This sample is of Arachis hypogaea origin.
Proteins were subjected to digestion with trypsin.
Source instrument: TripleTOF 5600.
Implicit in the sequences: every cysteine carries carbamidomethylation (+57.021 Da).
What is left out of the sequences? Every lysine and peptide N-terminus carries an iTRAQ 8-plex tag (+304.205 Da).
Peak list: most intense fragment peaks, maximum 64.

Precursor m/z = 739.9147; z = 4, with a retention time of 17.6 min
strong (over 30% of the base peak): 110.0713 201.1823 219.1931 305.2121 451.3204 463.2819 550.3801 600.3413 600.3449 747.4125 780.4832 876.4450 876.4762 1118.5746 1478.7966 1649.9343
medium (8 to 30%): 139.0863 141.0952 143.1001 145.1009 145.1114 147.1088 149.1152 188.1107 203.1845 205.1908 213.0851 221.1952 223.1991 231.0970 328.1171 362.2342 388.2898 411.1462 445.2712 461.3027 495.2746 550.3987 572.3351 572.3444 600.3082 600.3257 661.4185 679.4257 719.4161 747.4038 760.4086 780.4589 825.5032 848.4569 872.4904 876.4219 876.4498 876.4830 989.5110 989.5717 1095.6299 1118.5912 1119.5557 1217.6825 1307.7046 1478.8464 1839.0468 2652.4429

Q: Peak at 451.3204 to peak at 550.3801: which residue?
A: The gap is 99.0597, which matches valine (V), residue mass 99.0684.

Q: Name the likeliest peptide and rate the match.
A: GTHFEIEVKPDDTVTEVK
Estimated confidence: 99%

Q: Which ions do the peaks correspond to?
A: 110.0713 = immonium H, 213.0851 = internal PD, 231.0970 = internal TE, 305.2121 = cleaved tag, 362.2342 = b1, 445.2712 = b2-18, 451.3204 = y1, 463.2819 = b2, 495.2746 = b6^2+, 550.3801 = y2, 572.3444 = a3, 600.3257 = b8-18^2+, 600.3413 = b3, 661.4185 = y3-18, 679.4257 = y3, 719.4161 = a4, 747.4125 = b4, 780.4832 = y4, 848.4569 = a5, 876.4498 = b5, 1095.6299 = y7, 1118.5746 = b7, 1307.7046 = y9, 1649.9343 = b9, 1839.0468 = y11

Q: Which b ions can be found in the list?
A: b1, b2, b3, b4, b5, b6, b7 and b9.

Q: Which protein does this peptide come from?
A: Ubiquitin receptor RAD23 (Ahy_A09g042019, A0A445BEN5), residues 10 to 27; it is shared, with other genes numbering 1.

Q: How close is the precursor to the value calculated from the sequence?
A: The calculated m/z comes out at 739.9153, for an error of -0.8 ppm.